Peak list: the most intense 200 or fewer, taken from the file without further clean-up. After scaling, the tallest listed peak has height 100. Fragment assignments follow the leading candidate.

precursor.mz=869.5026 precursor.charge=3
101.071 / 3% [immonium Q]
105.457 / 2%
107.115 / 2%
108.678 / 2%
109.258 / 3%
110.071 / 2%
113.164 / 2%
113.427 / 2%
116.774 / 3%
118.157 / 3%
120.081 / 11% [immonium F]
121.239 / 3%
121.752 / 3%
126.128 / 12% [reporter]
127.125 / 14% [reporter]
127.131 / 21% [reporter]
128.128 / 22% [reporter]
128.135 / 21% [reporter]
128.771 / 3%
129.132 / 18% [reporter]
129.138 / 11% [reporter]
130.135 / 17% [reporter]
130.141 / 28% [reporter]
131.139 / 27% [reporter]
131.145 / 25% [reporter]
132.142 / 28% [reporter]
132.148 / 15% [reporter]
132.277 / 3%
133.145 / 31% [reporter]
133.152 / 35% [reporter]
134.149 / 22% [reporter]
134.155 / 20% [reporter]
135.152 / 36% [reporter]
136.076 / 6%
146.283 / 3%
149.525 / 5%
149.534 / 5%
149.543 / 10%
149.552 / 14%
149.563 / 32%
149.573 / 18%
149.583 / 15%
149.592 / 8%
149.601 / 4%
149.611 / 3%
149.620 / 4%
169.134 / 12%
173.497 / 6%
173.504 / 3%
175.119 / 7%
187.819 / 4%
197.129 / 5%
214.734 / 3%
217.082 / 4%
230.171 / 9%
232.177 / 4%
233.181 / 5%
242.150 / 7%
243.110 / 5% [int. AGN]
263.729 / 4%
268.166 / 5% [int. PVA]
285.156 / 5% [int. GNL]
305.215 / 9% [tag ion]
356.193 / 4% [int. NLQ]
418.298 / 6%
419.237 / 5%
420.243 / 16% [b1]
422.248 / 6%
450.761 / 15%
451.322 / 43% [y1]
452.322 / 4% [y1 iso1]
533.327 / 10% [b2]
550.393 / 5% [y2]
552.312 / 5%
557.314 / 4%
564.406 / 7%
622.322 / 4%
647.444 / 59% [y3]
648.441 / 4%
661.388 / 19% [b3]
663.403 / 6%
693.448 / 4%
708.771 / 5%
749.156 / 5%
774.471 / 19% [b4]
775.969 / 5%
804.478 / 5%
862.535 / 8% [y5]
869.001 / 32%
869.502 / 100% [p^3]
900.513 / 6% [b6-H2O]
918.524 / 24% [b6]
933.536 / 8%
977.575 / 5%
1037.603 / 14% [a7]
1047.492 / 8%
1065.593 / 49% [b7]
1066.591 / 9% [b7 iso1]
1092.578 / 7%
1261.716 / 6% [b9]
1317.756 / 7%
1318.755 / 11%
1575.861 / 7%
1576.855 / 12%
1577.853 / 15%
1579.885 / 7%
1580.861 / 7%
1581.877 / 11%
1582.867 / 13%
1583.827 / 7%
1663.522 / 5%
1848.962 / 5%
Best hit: [+304.2071]-DLQLSGFPVAGNLQSQPVK[+304.2071] (prob. 99%)
Chemical formula: C105[13C]14H194N26[15N]4O34
Calculated monoisotopic mass: 2605.4725 Da
Share of listed intensity explained: 63%
Bonds covered: 11 of 18

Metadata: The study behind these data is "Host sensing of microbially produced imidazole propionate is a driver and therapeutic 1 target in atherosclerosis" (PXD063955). The origin of the sample is Mus musculus. The protein sample was treated with trypsin for digestion. Mass spectrometer Orbitrap Fusion, fragmentation HCD.